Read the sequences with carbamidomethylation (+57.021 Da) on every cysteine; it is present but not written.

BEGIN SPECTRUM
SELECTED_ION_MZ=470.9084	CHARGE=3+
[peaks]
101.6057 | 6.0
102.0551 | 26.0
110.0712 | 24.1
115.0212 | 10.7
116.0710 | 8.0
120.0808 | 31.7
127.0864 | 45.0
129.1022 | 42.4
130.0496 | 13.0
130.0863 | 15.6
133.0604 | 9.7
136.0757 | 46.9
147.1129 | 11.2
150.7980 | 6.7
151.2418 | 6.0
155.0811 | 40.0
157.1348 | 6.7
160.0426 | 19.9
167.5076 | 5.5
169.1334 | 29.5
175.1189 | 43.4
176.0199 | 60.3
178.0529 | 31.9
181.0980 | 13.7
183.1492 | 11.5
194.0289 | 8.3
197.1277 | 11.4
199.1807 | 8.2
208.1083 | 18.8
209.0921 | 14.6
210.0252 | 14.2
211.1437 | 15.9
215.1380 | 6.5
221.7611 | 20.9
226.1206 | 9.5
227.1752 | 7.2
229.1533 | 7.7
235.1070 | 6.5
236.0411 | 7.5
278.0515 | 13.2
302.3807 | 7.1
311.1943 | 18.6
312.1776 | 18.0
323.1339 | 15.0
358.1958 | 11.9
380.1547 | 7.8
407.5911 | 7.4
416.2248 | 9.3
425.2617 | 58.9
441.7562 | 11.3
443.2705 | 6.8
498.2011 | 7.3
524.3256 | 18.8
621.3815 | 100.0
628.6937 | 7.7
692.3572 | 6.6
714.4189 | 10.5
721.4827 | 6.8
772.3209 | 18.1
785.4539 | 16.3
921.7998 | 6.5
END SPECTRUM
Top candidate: QPNGYTEPVLHR, probability 0.99
Modified residues: none
Formula: C62H95N19O19
Precursor mass error: -1.3 ppm
Observed mass: 1409.703 Da
Order not shown by the fragments: Q1-P2, N3-E7
Ion assignments:
621.38	y5
425.26	y3
136.08	immonium Y
175.12	y1
102.06	immonium E
110.07	immonium H
524.33	y4
208.11	b2-H2O
311.19	y5²⁺
772.32	b7-H2O
312.18	y2
323.13	b3-NH3
209.09	b2-NH3
226.12	b2
380.15	b4-NH3

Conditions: Proteins were subjected to digestion with trypsin. The instrument was Orbitrap Fusion. Processing: isotope clusters collapsed and converted to charge 1; other peaks left as measured.